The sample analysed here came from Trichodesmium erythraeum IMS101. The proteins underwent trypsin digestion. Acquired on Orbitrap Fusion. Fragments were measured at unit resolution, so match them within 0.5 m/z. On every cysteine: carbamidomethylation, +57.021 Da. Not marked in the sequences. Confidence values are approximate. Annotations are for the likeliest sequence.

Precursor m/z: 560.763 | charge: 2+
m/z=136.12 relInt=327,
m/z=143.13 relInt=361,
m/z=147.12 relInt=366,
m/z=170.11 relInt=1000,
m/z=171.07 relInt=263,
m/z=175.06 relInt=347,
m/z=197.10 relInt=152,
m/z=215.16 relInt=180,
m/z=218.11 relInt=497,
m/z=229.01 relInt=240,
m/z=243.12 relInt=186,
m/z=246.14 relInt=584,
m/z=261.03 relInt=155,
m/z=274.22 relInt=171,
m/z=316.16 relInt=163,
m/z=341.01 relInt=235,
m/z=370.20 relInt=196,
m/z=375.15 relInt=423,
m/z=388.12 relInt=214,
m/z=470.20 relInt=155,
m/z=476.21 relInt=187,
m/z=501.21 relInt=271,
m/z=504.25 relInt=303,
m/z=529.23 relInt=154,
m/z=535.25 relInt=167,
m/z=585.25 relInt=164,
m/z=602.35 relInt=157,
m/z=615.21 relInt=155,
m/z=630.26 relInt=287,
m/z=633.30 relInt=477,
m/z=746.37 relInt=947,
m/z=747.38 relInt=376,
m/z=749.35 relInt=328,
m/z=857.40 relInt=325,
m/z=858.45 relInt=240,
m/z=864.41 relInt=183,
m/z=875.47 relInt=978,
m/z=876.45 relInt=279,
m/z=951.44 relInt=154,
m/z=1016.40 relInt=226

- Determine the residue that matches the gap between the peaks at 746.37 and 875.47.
  It works out to 129.10, which fits glutamate (E) (residue mass 129.04).

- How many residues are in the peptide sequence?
  Peptide length = 9 residues.

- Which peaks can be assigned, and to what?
  y1 +K 147.12
y4 +EEV 504.25
y5 +E 633.30
y6 +I 746.37
y7 +E 875.47
y5-H2O 615.21
b2-NH3 229.01
b4-H2O 470.20
a2 218.11
y2 or b2 246.14
b3 or y3 375.15
y6 isotope 747.38
y7 isotope 876.45

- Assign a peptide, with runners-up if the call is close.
  NMEIEEEVK
How sure: 99%

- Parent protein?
  L-glutamine synthetase (Tery_4681, Q10VS8), residues 437 to 445.

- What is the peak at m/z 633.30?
  It is y5 at m/z 633.30: the last 5 residues (EEEVK), charge 1+.